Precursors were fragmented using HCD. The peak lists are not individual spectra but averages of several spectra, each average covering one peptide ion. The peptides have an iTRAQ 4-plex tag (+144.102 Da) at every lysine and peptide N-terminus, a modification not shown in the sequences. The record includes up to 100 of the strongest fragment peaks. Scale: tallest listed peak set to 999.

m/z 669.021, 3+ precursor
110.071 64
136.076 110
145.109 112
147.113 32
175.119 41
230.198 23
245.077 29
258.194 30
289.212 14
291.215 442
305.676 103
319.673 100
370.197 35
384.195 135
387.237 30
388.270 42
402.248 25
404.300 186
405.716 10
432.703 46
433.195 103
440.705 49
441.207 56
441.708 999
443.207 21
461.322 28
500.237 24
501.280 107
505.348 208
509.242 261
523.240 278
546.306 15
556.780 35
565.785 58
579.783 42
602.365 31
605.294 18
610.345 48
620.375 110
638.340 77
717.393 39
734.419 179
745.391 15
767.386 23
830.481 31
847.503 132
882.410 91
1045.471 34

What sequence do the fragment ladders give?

From precursor m/z 669.021 and charge 3+, the neutral mass comes to 2004.041 Da.

Start at 19.018 (water plus a proton) and follow the y series from the C-terminus:
y1 291.215: +272.197 = K(+144.10)
y2 404.300: +113.085 = L/I
y3 505.348: +101.048 = T
y4 620.375: +115.027 = D
y5 734.419: +114.044 = N
y6 847.503: +113.084 = L/I
MH+ - last y ion: 1157.55 = a gap, not read here

b ladder, read from the N-terminal end, beginning with a proton (1.007):
b1 258.194: +257.187 = L/I with the terminal +144.10
b2 387.237: +129.043 = E
b3 501.280: +114.043 = N
b4 638.340: +137.060 = H
b5 767.386: +129.046 = E
b6 882.410: +115.024 = D
b7 1045.471: +163.061 = Y

Joining the ladders at b 1045.471 and y 847.503: 113.08 = L/I

The peptide matched here is IENHEDYILNDTLK; its mass is calculated as 2004.041 Da. Telling L from I takes more than these masses.

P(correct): 0.99
Labelled peaks:
b(6)++	441.708
y(1)	291.215
b(7)++	523.240
y(3)	505.348
y(2)	404.300
y(5)	734.419
b(5)++	384.195
y(6)	847.503
cleaved tag	145.109
y(4)	620.375
immonium Y	136.076
b(3)	501.280
b(6)-NH3++	433.195
b(4)++	319.673
b(6)	882.410
b(4)	638.340
immonium H	110.071
a(4)	610.345
b(6)-H2O++	432.703
b(8)++	579.783
y(5)-NH3	717.393
b(7)	1045.471
y(4)-H2O	602.365
y(6)-NH3	830.481
b(2)	387.237
b(1)	258.194
int ED	245.077
b(5)	767.386
a(1)	230.198